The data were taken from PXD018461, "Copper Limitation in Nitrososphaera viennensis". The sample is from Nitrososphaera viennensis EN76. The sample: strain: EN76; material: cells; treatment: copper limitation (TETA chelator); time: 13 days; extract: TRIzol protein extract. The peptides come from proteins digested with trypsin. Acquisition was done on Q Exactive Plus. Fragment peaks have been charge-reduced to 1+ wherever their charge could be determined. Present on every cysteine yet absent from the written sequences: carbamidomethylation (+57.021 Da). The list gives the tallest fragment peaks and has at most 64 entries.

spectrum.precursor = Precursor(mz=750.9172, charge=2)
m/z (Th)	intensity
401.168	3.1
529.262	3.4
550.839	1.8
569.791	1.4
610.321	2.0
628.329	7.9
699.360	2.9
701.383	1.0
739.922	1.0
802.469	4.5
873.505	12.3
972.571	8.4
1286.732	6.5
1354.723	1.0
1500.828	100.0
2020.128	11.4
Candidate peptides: {"VDADKVAGELASVVK": "99%"}
Modified residues: none
Formula: C65H113N17O23
Error: +0.2 ppm
Matched intensity: 93%
Bond coverage: 7 of 14
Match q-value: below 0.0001
Protein match: Uncharacterized protein (NVIE_000160, A0A060HEY9)
Residues: 267-281
Neutral mass: 1499.820 Da
Peak assignments: 401.168 -> b4, 529.262 -> b5, 550.839 -> y11^2, 569.791 -> b12-18^2, 610.321 -> b6-18, 628.329 -> b6, 699.360 -> b7, 701.383 -> y14^2, 802.469 -> y8, 873.505 -> y9, 972.571 -> y10, 1286.732 -> y13, 1354.723 -> b14, 1500.828 -> prec